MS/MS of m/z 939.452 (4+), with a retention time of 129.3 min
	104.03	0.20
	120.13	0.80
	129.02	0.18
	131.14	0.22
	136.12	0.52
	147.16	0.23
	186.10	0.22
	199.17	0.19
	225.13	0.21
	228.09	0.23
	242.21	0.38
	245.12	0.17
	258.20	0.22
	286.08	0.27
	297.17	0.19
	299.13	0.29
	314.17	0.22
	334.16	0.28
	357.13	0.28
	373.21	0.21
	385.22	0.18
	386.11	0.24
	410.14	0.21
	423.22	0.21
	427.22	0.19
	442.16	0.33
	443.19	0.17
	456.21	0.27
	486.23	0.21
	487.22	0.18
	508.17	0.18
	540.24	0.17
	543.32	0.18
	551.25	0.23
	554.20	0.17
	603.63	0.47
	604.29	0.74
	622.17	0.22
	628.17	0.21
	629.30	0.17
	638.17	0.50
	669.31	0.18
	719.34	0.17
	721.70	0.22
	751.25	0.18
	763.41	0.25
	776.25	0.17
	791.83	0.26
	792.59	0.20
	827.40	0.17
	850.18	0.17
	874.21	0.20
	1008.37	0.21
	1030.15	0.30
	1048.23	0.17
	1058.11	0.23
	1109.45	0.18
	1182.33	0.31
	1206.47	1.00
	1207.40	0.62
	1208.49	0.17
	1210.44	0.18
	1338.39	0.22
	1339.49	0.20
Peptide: VGEVDQFYDELFTGVVQSAVYAMPTEQLSQFEK
Match probability: 0.90
Matched intensity: 44%
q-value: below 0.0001
Source protein: Uncharacterized protein (SPN3US_0174, G5DER7)
Location: 46-78
Neutral mass: 3753.779 Da
Residues whose order the peaks leave open: V1-E3, D5-Q6, F7-E10, L11-A22, E26-Q27, F31-E32
Fragment matches: y10 (1206.47), immonium F (120.13), y10++ (604.29), y10 isotope (1207.40), immonium Y (136.12), y5 (638.17), b10 (1182.33), a4 (357.13), b3 (286.08), y4 (551.25), y1 (147.16), a3 or y2-H2O (258.20), y8 (1008.37), b6 (628.17), y3 (423.22), immonium M (104.03), b4 (385.22), y9 (1109.45), y11++ (669.31), y6 (751.25), a2 or y1-H2O (129.02)

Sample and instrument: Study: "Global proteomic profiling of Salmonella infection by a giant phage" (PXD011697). The analysed material came from Salmonella phage SPN3US. Sample conditions: material: cells; medium: M9CA medium with glucose. The enzyme used for digestion was trypsin. Which instrument? Orbitrap Fusion Lumos. Low-resolution MS/MS; allow 0.5 m/z on fragment masses.